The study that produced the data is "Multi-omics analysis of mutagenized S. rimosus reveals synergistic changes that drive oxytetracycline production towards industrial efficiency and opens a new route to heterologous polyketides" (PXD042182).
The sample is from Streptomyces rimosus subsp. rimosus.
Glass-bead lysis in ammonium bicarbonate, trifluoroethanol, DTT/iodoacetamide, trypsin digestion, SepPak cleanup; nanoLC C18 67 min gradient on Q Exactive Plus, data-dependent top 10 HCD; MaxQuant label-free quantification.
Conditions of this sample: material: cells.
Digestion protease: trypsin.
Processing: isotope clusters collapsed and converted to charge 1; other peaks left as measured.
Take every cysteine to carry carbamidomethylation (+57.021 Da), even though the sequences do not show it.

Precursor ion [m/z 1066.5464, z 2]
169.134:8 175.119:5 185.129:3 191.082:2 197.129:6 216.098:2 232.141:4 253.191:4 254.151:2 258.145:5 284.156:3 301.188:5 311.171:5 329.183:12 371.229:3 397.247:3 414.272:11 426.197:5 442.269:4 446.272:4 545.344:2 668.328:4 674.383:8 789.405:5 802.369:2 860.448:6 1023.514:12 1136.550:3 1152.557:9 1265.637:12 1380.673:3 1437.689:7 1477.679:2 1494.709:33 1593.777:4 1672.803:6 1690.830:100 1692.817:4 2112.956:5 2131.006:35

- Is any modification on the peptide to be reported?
  Modifications to report: none.

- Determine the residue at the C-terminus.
  It is arginine (R).

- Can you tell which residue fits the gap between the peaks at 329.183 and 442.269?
  Spacing 113.086 -> leucine or isoleucine (L/I), residue mass 113.084.

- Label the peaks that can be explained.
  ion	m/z
int(PV-CO)	169.134
y1	175.119
b2	185.129
int(PV)	197.129
int(ASG)	216.098
y2	232.141
b3-H2O	254.151
int(SGL)	258.145
a4	301.188
b4-H2O	311.171
b4	329.183
int(VTLG)	371.229
a5	414.272
int(PVGGD)	426.197
b5	442.269
y4	446.272
y5	545.344
y6	674.383
y7	789.405
y8	860.448
y9	1023.514
y10	1152.557
y11	1265.637
y12	1380.673
y13	1437.689
y14-NH3	1477.679
y14	1494.709
y15	1593.777
y16	1690.830

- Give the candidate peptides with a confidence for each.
  LASGLPVGGDLEYADEVTLGR
Est. probability: 99%

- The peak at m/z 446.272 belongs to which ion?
  The peak at m/z 446.272 is y4: the last 4 residues (TLGR), charge 1+.

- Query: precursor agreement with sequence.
  A theoretical m/z of 1066.5471 puts the error at -0.7 ppm.